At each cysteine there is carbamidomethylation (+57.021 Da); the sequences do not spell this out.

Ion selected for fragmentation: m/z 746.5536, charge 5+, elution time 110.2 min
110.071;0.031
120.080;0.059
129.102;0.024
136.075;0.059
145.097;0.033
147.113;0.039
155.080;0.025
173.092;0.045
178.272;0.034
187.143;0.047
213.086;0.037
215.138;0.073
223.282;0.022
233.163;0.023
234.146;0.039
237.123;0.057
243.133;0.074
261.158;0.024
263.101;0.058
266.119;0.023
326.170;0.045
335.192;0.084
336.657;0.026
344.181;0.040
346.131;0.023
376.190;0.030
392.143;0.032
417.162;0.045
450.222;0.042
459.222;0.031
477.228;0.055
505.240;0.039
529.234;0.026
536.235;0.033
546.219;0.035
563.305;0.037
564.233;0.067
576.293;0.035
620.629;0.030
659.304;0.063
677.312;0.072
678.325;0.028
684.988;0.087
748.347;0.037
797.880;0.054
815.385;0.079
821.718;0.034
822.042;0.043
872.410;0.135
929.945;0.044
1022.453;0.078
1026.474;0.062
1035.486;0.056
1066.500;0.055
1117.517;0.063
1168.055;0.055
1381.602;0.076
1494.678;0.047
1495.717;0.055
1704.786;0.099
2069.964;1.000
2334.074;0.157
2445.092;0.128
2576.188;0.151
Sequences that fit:
  ATEDFIFDTILETYPNHQVLGEEGHGHDIDTSK | near certain
Mods: none | Elemental formula: C164H242N42O58 | Precursor error: +1.0 ppm | Intensity explained: 82% | Observed mass: 3727.732 Da | Residues whose order the peaks leave open: A1-T2, E3-D4, F7-I10, T13-Y14, P15-N16, H17-V19, G21-E23
Assigned peaks: 110.07: Imm-H, 120.08: Imm-F, 129.10: y1-H2O, 136.08: Imm-Y, 145.10: a2, 147.11: y1, 155.08: b2-H2O, 173.09: b2, 187.14: internal-TI-CO, 215.14: internal-TI, 234.15: y2, 243.13: internal-LE, 261.16: internal-FI, 263.10: internal-DF, 326.17: internal-LET-H2O, 335.19: y3, 344.18: internal-LET, 376.19: internal-DFI, 392.14: internal-EDF, 417.16: b4, 450.22: y4, 505.24: y9²⁺, 536.24: a5, 546.22: b5-H2O, 563.31: y5, 564.23: b5, 576.29: internal-PNHQV, 659.30: b6-H2O, 677.31: b6, 678.33: y6, 815.39: y7, 821.72: y22³⁺, 872.41: y8, 929.95: y17²⁺, 1022.45: b9-H2O, 1026.47: y19-H2O²⁺, 1035.49: y19²⁺, 1066.50: y10, 1381.60: y13, 1494.68: y14, 1704.79: y16-NH3, 2069.96: y19, 2334.07: y21, 2445.09: y22-H2O, 2576.19: y23

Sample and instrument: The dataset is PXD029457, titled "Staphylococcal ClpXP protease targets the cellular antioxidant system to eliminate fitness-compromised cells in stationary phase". The sample comes from Staphylococcus aureus. Proteins were cut into peptides with trypsin. The measurements were made on Orbitrap Fusion Lumos.